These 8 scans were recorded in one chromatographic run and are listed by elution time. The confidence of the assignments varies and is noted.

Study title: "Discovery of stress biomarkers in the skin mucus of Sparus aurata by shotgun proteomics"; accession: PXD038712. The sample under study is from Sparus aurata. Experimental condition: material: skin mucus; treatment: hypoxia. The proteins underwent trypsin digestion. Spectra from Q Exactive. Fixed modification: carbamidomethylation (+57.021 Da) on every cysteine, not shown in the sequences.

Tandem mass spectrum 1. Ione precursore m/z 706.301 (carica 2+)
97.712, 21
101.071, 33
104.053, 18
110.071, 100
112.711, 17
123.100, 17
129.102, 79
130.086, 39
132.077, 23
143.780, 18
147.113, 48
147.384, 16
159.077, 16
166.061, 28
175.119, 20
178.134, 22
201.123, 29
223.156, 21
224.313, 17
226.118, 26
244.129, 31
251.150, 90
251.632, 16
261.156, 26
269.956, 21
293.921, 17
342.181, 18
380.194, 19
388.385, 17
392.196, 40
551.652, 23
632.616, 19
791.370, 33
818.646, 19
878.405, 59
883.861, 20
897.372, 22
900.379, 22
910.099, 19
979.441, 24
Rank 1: ASNCTSN[Deamidated]GNLMNK
Est. probability: 85%
Also possible: ASNCTSNGN[Deamidated]LMNK [10%]
Bond coverage: 6 of 12 | Protein match: Proteoglycan 4-like (LOC115566136, A0A671XEP0) | Organism: Sparus aurata | Residues whose order the peaks leave open: A1-S2, N3-T5, N7-L10
Matched peaks (top candidate):
97.712, 21 = ?
101.071, 33 = ?
104.053, 18 = M immonium
110.071, 100 = ?
112.711, 17 = ?
123.100, 17 = ?
129.102, 79 = y1-H2O
130.086, 39 = y1-NH3
132.077, 23 = ?
143.780, 18 = ?
147.113, 48 = y1
147.384, 16 = ?
159.077, 16 = b2
166.061, 28 = ?
175.119, 20 = ?
178.134, 22 = ?
201.123, 29 = ?
223.156, 21 = ?
224.313, 17 = ?
226.118, 26 = ?
244.129, 31 = y2-NH3
251.150, 90 = ?
251.632, 16 = ?
261.156, 26 = y2
269.956, 21 = ?
293.921, 17 = ?
342.181, 18 = ?
380.194, 19 = ?
388.385, 17 = ?
392.196, 40 = y3
551.652, 23 = ?
632.616, 19 = ?
791.370, 33 = y7
818.646, 19 = ?
878.405, 59 = y8
883.861, 20 = ?
897.372, 22 = ?
900.379, 22 = ?
910.099, 19 = ?
979.441, 24 = ?

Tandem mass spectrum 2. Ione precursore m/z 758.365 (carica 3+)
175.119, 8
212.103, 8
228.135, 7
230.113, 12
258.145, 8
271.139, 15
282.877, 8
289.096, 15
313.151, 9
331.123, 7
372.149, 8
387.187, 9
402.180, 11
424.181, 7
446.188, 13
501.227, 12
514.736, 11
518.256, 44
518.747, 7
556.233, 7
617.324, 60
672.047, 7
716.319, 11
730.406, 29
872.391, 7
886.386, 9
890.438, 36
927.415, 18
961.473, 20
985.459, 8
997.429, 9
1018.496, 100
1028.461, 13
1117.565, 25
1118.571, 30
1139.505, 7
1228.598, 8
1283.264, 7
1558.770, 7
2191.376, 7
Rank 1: AAQN[Deamidated]SKDPNTQVGACIVNQEK
Est. probability: 85%
Also possible: AAQNSKDPN[Deamidated]TQVGACIVNQEK [5%]
Bond coverage: 11 of 20 | Protein match: Deoxycytidylate deaminase (LOC115581070, A0A671W2G8) | Organism: Sparus aurata | Residues whose order the peaks leave open: A1-Q3, N4-D7, P8-N9, N18-K21
Matched peaks (top candidate):
175.119, 8 = ?
212.103, 8 = internal-PN
228.135, 7 = internal-QV
230.113, 12 = internal-TQ
258.145, 8 = y2-H2O
271.139, 15 = b3
282.877, 8 = ?
289.096, 15 = internal-GAC
313.151, 9 = internal-PNT
331.123, 7 = internal-QN[Deamidated]S
372.149, 8 = internal-NQE
387.187, 9 = y3-NH3
402.180, 11 = internal-GACI
424.181, 7 = ?
446.188, 13 = internal-N[Deamidated]SKD
501.227, 12 = y4-NH3
514.736, 11 = b10++
518.256, 44 = y4
518.747, 7 = ?
556.233, 7 = ?
617.324, 60 = y5
672.047, 7 = ?
716.319, 11 = b7
730.406, 29 = y6
872.391, 7 = ?
886.386, 9 = ?
890.438, 36 = y7
927.415, 18 = b9
961.473, 20 = y8
985.459, 8 = ?
997.429, 9 = ?
1018.496, 100 = y9
1028.461, 13 = b10
1117.565, 25 = y10
1118.571, 30 = y10 M+1
1139.505, 7 = ?
1228.598, 8 = y11-NH3
1283.264, 7 = ?
1558.770, 7 = ?
2191.376, 7 = ?

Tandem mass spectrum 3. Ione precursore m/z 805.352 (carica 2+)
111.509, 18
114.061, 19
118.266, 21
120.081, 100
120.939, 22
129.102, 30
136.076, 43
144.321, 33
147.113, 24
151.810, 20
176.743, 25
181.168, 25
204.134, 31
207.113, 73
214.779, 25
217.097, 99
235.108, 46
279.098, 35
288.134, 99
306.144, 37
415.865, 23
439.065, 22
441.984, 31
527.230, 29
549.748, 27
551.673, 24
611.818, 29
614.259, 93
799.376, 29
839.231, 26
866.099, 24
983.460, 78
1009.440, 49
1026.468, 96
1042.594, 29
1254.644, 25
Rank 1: FSAYDPSARSCYGK via the M+1 peak
Est. probability: 60%
Matched peaks:
111.509, 18 = ?
114.061, 19 = ?
118.266, 21 = ?
120.081, 100 = F immonium
120.939, 22 = ?
129.102, 30 = y1-H2O
136.076, 43 = Y immonium
144.321, 33 = ?
147.113, 24 = y1
151.810, 20 = ?
176.743, 25 = ?
181.168, 25 = ?
204.134, 31 = y2
207.113, 73 = a2
214.779, 25 = ?
217.097, 99 = b2-H2O
235.108, 46 = b2
279.098, 35 = internal-YD
288.134, 99 = b3-H2O
306.144, 37 = b3
415.865, 23 = ?
439.065, 22 = ?
441.984, 31 = ?
527.230, 29 = y4
549.748, 27 = ?
551.673, 24 = ?
611.818, 29 = ?
614.259, 93 = y5
799.376, 29 = ?
839.231, 26 = ?
866.099, 24 = ?
983.460, 78 = ?
1009.440, 49 = ?
1026.468, 96 = ?
1042.594, 29 = ?
1254.644, 25 = ?

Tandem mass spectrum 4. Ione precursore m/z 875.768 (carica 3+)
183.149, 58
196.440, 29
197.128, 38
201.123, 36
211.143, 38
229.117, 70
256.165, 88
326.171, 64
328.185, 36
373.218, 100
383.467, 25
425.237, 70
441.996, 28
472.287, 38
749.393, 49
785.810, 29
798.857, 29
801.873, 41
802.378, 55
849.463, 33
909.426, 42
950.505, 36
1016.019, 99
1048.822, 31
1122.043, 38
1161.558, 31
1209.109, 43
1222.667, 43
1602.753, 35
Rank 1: GVVEPVEVVDN[Deamidated]GDQTHTVNYVPTR
Est. probability: 50%
Matched peaks:
183.149, 58 = ?
196.440, 29 = ?
197.128, 38 = ?
201.123, 36 = ?
211.143, 38 = ?
229.117, 70 = ?
256.165, 88 = b3
326.171, 64 = internal-VEP
328.185, 36 = internal-VVE
373.218, 100 = y3
383.467, 25 = ?
425.237, 70 = internal-VVEP
441.996, 28 = ?
472.287, 38 = y4
749.393, 49 = y6
785.810, 29 = ?
798.857, 29 = ?
801.873, 41 = y14++
802.378, 55 = y14++ M+1
849.463, 33 = ?
909.426, 42 = ?
950.505, 36 = ?
1016.019, 99 = ?
1048.822, 31 = ?
1122.043, 38 = ?
1161.558, 31 = ?
1209.109, 43 = ?
1222.667, 43 = ?
1602.753, 35 = y14

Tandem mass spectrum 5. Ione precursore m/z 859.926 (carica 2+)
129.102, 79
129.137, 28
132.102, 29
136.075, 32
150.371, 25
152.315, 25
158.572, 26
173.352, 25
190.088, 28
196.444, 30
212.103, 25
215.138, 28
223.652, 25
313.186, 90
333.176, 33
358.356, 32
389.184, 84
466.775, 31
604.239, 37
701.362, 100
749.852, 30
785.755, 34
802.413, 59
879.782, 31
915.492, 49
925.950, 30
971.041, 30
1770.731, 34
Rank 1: SGDACITVLTPSKPLC
Est. probability: 90%
Bond coverage: 5 of 15 | Protein match: Elongation factor 1-alpha (LOC115578801, A0A671YY60) | Organism: Sparus aurata | Cleavage: one end was not made by the enzyme | Residues whose order the peaks leave open: S1-I6, T7-V8, P11-K13, P14-C16
Matched peaks:
129.102, 79 = ?
129.137, 28 = ?
132.102, 29 = ?
136.075, 32 = ?
150.371, 25 = ?
152.315, 25 = ?
158.572, 26 = ?
173.352, 25 = ?
190.088, 28 = ?
196.444, 30 = ?
212.103, 25 = ?
215.138, 28 = ?
223.652, 25 = ?
313.186, 90 = internal-PSK
333.176, 33 = ?
358.356, 32 = ?
389.184, 84 = y3
466.775, 31 = ?
604.239, 37 = b6
701.362, 100 = y6
749.852, 30 = ?
785.755, 34 = ?
802.413, 59 = y7
879.782, 31 = ?
915.492, 49 = y8
925.950, 30 = ?
971.041, 30 = ?
1770.731, 34 = ?

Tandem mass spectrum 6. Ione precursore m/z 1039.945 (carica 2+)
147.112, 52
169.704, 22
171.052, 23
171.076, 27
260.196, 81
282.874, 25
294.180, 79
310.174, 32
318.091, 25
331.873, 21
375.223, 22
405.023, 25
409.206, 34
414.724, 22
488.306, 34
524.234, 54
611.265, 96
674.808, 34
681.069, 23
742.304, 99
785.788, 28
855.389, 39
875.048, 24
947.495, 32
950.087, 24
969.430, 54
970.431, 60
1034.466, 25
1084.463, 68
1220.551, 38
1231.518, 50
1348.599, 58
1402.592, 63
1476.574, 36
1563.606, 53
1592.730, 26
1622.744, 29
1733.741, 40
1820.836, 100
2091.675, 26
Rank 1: GTTSGLCGNFN[Deamidated]NIMSDDFK
Est. probability: 80%
Also possible: GTTSGLCGNFNN[Deamidated]IMSDDFK [20%]
Protein match: VWFD domain-containing protein (A0A671UB16) | Organism: Sparus aurata
Matched peaks (top candidate):
147.112, 52 = y1
169.704, 22 = ?
171.052, 23 = ?
171.076, 27 = ?
260.196, 81 = ?
282.874, 25 = ?
294.180, 79 = y2
310.174, 32 = ?
318.091, 25 = internal-SDD
331.873, 21 = ?
375.223, 22 = ?
405.023, 25 = ?
409.206, 34 = y3
414.724, 22 = ?
488.306, 34 = ?
524.234, 54 = y4
611.265, 96 = y5
674.808, 34 = ?
681.069, 23 = ?
742.304, 99 = y6
785.788, 28 = ?
855.389, 39 = y7
875.048, 24 = ?
947.495, 32 = ?
950.087, 24 = ?
969.430, 54 = y8
970.431, 60 = y8 M+1
1034.466, 25 = ?
1084.463, 68 = y9
1220.551, 38 = ?
1231.518, 50 = y10
1348.599, 58 = ?
1402.592, 63 = y12
1476.574, 36 = ?
1563.606, 53 = ?
1592.730, 26 = ?
1622.744, 29 = ?
1733.741, 40 = ?
1820.836, 100 = ?
2091.675, 26 = ?

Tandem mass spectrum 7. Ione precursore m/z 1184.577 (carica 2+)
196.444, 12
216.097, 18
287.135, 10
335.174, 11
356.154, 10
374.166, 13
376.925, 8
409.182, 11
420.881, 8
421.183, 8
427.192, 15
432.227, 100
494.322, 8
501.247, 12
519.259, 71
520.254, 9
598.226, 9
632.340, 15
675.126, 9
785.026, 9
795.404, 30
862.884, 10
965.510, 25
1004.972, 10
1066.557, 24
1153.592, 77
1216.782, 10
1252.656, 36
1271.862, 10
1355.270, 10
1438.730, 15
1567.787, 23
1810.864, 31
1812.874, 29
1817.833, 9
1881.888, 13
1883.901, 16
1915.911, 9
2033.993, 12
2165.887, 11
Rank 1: ISANTAGGEEWVSTGLYLSPGMK
Est. probability: 75%
Matched peaks:
196.444, 12 = ?
216.097, 18 = internal-NT
287.135, 10 = internal-ANT
335.174, 11 = y3
356.154, 10 = ?
374.166, 13 = internal-SANT
376.925, 8 = ?
409.182, 11 = ?
420.881, 8 = ?
421.183, 8 = ?
427.192, 15 = ?
432.227, 100 = y4
494.322, 8 = ?
501.247, 12 = y5-H2O
519.259, 71 = y5
520.254, 9 = ?
598.226, 9 = ?
632.340, 15 = y6
675.126, 9 = ?
785.026, 9 = ?
795.404, 30 = y7
862.884, 10 = ?
965.510, 25 = y9
1004.972, 10 = ?
1066.557, 24 = y10
1153.592, 77 = y11
1216.782, 10 = ?
1252.656, 36 = y12
1271.862, 10 = ?
1355.270, 10 = ?
1438.730, 15 = y13
1567.787, 23 = y14
1810.864, 31 = y17
1812.874, 29 = ?
1817.833, 9 = ?
1881.888, 13 = y18
1883.901, 16 = ?
1915.911, 9 = ?
2033.993, 12 = b20
2165.887, 11 = ?

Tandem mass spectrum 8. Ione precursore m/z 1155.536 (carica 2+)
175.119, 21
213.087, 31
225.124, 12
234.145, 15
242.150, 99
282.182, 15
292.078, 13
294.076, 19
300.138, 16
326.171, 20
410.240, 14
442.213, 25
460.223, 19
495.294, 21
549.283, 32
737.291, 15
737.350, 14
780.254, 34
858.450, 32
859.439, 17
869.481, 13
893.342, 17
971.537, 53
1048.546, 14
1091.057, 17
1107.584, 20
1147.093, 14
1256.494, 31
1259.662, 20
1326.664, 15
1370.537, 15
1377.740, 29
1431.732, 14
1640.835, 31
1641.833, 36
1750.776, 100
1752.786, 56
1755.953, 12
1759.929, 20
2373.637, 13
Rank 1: IQMSVPGILNPHEIPEEMCD via the M+1 peak
Est. probability: 55%
Also possible: LQMSVPGILNPHELPEEMCD via the M+1 peak [35%]
Matched peaks (top candidate):
175.119, 21 = ?
213.087, 31 = ?
225.124, 12 = b2-NH3
234.145, 15 = ?
242.150, 99 = b2
282.182, 15 = ?
292.078, 13 = ?
294.076, 19 = y2
300.138, 16 = ?
326.171, 20 = ?
410.240, 14 = ?
442.213, 25 = b4-H2O
460.223, 19 = b4
495.294, 21 = internal-PGILN
549.283, 32 = ?
737.291, 15 = ?
737.350, 14 = ?
780.254, 34 = y6
858.450, 32 = ?
859.439, 17 = ?
869.481, 13 = ?
893.342, 17 = y7
971.537, 53 = ?
1048.546, 14 = ?
1091.057, 17 = ?
1107.584, 20 = ?
1147.093, 14 = ?
1256.494, 31 = y10
1259.662, 20 = ?
1326.664, 15 = ?
1370.537, 15 = y11
1377.740, 29 = ?
1431.732, 14 = ?
1640.835, 31 = ?
1641.833, 36 = ?
1750.776, 100 = y15
1752.786, 56 = ?
1755.953, 12 = ?
1759.929, 20 = ?
2373.637, 13 = ?